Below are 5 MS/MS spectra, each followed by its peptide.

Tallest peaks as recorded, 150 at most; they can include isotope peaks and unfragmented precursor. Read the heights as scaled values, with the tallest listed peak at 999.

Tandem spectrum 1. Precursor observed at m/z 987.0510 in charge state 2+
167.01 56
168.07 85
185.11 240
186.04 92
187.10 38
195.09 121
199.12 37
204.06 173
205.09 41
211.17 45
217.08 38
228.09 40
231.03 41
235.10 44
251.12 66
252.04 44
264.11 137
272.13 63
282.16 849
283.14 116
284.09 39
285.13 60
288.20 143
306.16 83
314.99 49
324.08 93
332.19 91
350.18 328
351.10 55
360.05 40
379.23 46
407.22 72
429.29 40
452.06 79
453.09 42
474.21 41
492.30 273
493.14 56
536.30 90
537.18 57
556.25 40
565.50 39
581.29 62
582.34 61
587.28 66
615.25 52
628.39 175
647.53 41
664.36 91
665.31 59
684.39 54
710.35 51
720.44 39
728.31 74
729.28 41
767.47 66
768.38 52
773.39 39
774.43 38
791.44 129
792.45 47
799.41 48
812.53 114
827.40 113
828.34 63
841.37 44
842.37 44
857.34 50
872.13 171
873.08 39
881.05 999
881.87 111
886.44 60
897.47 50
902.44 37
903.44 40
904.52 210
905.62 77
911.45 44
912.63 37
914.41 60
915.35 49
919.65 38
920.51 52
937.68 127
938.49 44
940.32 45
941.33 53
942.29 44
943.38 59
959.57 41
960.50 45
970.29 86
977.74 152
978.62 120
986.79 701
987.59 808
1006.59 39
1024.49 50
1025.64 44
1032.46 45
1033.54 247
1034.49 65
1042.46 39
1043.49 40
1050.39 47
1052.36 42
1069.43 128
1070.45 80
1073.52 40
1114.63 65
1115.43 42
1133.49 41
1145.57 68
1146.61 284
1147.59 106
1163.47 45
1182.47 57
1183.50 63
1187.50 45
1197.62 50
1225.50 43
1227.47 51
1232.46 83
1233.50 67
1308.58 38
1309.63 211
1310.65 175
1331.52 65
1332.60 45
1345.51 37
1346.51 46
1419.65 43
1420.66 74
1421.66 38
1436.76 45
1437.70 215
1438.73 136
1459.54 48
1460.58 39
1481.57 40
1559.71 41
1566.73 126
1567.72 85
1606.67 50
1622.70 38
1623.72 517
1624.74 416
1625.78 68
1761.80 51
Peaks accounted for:
  168.07 y1-NH3
  185.11 y1 or a2
  195.09 b2-H2O
  264.11 y2-H2O
  282.16 y2
  332.19 b3-H2O
  350.18 b3
  351.10 b3 M+1
  379.23 a4
  407.22 b4
  474.21 y4-H2O
  492.30 y4
  493.14 y4 M+1
  536.30 b5
  628.39 y5
  664.36 b6
  773.39 y6-H2O
  791.44 y6
  792.45 y6 M+1
  799.41 a7
  812.53 y13^2
  827.40 b7
  828.34 b7 M+1
  872.13 y14-H2O^2
  881.05 y14^2
  904.52 y7
  905.62 y7 M+1
  937.68 y15^2
  1033.54 y8
  1034.49 y8 M+1
  1052.36 b9-NH3
  1069.43 b9
  1070.45 b9 M+1
  1146.61 y9
  1147.59 y9 M+1
  1182.47 b10
  1309.63 y10
  1310.65 y10 M+1
  1437.70 y11
  1438.73 y11 M+1
  1566.73 y12
  1567.72 y12 M+1
  1623.72 y13
  1624.74 y13 M+1
Peptide candidates:
1. VLHGEQYLELYK[Label:13C(6)15N(2)]PLPR[Label:13C(6)15N(4)] 0.99
Matched intensity: 52%
Bond coverage: 13 of 15
Neutral mass: 1972.087 Da

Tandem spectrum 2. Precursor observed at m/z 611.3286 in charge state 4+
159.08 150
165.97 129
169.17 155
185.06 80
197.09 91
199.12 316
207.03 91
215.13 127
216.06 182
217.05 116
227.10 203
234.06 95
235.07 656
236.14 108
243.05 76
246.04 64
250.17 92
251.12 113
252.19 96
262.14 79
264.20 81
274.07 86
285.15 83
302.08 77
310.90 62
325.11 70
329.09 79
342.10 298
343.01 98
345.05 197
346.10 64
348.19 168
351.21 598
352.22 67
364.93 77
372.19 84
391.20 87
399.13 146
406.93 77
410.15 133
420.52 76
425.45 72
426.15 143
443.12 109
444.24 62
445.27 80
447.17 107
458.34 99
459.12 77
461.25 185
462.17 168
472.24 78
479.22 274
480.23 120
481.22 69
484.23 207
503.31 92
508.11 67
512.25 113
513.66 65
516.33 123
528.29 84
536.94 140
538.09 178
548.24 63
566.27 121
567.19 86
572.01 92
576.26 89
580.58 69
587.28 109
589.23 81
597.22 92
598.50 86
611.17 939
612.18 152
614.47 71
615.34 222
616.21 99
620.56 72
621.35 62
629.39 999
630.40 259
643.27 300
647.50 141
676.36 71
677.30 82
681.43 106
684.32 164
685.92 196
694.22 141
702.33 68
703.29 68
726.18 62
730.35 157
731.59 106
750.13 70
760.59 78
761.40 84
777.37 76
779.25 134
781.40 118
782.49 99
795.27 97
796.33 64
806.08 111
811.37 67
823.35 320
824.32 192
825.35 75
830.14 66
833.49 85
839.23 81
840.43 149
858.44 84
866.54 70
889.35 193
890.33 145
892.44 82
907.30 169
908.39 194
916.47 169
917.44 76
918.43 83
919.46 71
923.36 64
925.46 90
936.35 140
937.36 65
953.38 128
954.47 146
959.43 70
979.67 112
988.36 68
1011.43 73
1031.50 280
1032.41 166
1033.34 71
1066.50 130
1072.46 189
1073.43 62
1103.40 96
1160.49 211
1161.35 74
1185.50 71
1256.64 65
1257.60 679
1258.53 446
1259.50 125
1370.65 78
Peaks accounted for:
  159.08 immonium W
  250.17 b2
  329.09 b3-H2O
  351.21 y3
  352.22 y3 M+1
  461.25 y4-H2O
  472.24 b8^2
  479.22 y4
  480.23 y4 M+1
  484.23 b4
  516.33 y8^2
  536.94 b9^2
  615.34 y5
  616.21 y5 M+1
  629.39 y10^2
  685.92 y11^2
  730.35 y6
  916.47 y7
  917.44 y7 M+1
  923.36 y15^2
  925.46 b8-H2O
  1031.50 y8
  1032.41 y8 M+1
  1072.46 b9
  1073.43 b9 M+1
  1160.49 y9
  1161.35 y9 M+1
  1185.50 b10
  1257.60 y10
  1258.53 y10 M+1
  1370.65 y11
Peptide candidates:
1. IK[Label:13C(6)15N(2)]PHLMSQELPEDWDK[Label:13C(6)15N(2)]QPVK[Label:13C(6)15N(2)] 0.99
Matched intensity: 31%
Bond coverage: 13 of 19
Neutral mass: 2441.285 Da

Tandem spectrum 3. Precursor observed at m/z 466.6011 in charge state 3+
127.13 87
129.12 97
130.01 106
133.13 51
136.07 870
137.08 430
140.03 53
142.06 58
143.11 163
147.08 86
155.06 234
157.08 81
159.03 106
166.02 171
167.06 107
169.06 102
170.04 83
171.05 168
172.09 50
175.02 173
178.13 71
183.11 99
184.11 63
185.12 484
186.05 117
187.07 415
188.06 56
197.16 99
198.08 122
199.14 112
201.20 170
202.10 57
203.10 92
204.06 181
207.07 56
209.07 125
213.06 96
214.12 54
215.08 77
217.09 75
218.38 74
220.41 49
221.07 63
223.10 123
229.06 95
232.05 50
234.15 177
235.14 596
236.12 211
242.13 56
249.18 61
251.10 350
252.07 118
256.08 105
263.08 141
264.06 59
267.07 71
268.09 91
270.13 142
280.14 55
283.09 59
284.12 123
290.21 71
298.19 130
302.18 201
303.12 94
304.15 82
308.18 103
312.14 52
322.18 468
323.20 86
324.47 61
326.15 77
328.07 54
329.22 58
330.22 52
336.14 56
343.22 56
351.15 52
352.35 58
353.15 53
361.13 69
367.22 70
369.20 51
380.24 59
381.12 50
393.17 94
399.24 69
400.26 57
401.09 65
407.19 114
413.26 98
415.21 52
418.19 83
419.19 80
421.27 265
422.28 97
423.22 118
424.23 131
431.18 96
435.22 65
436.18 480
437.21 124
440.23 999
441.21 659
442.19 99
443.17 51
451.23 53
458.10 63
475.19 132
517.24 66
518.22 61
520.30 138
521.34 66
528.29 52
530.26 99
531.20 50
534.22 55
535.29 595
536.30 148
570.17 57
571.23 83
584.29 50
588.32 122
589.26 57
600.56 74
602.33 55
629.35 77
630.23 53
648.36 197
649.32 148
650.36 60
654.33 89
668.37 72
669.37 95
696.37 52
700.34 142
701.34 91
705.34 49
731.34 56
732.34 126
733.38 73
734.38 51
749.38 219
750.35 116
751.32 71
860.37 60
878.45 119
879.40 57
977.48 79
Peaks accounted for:
  185.12 y1
  251.10 b2
  322.18 y2 or b3
  418.19 y3-H2O
  421.27 b4
  422.28 b4 M+1
  436.18 y3
  437.21 y3 M+1
  440.23 y7^2
  517.24 y4-H2O
  520.30 b5
  535.29 y4
  536.30 y4 M+1
  648.36 y5
  749.38 y6
  878.45 y7
  879.40 y7 M+1
  977.48 y8
Peptide candidates:
1. LHAVVETLVNHR[Label:13C(6)15N(4)] 0.99
Matched intensity: 26%
Bond coverage: 8 of 11
Neutral mass: 1396.781 Da

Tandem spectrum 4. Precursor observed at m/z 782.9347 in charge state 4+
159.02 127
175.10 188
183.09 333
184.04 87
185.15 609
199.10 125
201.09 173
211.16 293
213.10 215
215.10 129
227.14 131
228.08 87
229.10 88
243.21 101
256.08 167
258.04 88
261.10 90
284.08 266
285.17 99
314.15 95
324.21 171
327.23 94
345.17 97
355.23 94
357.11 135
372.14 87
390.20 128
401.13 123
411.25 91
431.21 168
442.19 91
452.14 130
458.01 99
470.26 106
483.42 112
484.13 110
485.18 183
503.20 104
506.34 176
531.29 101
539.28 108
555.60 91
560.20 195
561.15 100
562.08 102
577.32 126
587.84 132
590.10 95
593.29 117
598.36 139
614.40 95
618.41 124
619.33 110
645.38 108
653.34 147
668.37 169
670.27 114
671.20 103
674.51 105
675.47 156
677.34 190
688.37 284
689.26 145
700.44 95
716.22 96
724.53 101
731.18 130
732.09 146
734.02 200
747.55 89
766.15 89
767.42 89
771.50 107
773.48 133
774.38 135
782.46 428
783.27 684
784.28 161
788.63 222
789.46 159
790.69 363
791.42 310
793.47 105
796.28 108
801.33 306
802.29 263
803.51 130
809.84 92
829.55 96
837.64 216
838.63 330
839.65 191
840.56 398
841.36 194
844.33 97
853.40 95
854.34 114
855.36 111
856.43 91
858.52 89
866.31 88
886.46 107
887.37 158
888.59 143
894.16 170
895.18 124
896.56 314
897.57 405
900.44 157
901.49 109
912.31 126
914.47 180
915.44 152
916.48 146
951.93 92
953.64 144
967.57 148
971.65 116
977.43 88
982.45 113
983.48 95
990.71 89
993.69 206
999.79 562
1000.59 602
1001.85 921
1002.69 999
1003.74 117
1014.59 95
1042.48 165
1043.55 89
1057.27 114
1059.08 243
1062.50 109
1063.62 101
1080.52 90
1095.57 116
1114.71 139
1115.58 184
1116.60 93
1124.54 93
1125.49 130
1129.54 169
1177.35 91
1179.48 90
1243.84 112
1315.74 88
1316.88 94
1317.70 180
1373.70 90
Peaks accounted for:
  159.02 immonium W
  185.15 y1
  213.10 b2
  790.69 y12^2
  840.56 y13^2
  900.44 b7
  901.49 b7 M+1
  953.64 y15^2
  1001.85 y16^2
  1080.52 y8
  1243.84 y20^2
Peptide candidates:
1. VLPWFEQLLPLIVNLIC[Carbamidomethyl]PHR[Label:13C(6)15N(4)]PWPDR[Label:13C(6)15N(4)] 0.99
Matched intensity: 13%
Bond coverage: 9 of 24
Neutral mass: 3127.710 Da

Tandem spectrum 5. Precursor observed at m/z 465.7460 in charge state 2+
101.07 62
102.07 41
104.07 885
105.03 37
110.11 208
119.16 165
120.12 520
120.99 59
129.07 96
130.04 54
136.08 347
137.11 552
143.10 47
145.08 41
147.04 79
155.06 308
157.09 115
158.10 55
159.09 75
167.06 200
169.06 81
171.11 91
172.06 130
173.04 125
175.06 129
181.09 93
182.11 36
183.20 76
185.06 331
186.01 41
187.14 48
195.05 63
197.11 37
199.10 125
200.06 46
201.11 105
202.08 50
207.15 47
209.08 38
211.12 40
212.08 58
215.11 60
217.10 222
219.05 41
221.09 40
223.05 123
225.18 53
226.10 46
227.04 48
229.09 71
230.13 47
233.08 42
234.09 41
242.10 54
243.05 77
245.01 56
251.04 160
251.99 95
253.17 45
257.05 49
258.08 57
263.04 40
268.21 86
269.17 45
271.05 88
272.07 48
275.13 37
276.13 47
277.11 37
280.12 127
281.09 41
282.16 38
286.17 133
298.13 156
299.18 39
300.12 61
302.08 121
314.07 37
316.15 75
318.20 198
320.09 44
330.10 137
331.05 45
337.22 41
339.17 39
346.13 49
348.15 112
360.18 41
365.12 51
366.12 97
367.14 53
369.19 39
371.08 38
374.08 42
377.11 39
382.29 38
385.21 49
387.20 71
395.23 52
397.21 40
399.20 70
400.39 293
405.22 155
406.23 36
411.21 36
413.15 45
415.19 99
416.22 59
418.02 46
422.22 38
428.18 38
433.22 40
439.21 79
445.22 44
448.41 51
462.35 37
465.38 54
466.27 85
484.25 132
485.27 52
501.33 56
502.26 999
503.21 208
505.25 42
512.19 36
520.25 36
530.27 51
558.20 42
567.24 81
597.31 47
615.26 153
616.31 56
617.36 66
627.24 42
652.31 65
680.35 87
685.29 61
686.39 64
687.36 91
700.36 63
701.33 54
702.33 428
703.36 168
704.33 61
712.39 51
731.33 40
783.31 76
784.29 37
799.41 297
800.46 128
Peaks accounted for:
  136.08 immonium Y
  137.11 y1-H2O
  155.06 y1
  201.11 a2
  229.09 b2
  298.13 b3-H2O
  316.15 b3
  318.20 y2
  400.39 y7^2
  405.22 y3
  406.23 y3 M+1
  411.21 b4-H2O
  484.25 y4-H2O
  502.26 y4
  503.21 y4 M+1
  597.31 y5-H2O
  615.26 y5
  616.31 y5 M+1
  702.33 y6
  703.36 y6 M+1
  799.41 y7
  800.46 y7 M+1
Peptide candidates:
1. MPSLPSYK[Label:13C(6)15N(2)] 0.99
Matched intensity: 33%
Bond coverage: 7 of 7
Neutral mass: 929.477 Da

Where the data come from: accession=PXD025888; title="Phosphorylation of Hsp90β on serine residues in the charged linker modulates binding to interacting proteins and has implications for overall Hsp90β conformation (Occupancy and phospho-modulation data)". The specimen is from Homo sapiens. The measurements were made on Orbitrap Fusion. The fragment scans are low resolution (about ±0.5 m/z).